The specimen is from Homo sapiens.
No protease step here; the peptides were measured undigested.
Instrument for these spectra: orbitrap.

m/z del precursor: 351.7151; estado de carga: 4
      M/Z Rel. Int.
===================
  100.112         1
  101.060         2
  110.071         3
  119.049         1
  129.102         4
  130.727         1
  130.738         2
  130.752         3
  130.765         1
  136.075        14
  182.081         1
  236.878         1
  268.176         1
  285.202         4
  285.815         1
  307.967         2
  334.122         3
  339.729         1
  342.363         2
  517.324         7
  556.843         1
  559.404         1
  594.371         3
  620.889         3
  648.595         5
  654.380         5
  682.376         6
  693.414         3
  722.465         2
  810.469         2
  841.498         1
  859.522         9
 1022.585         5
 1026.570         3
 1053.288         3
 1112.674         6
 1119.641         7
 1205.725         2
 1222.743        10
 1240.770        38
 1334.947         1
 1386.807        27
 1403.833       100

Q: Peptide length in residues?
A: Residues: 10.

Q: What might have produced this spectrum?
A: RKPYHKKRKY
ID confidence: 99%

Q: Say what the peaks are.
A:
y(1) +Y 182.081
y(4) +KRK 594.371
y(5) +K 722.465
y(6) +H 859.522
y(7) +Y 1022.585
y(8) +P 1119.641
b(2) +RK 285.202
b(5) +PYH 682.376
b(6) +K 810.469
b(2)-NH3 268.176
b(9)-NH3 1205.725
a(5) 654.380
precursor 1403.833
immonium H 110.071
immonium Y 136.075

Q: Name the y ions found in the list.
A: y1, y4, y5, y6, y7 and y8.

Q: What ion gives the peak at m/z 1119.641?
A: m/z 1119.641 = y(8); the last 8 residues (PYHKKRKY), charge 1+.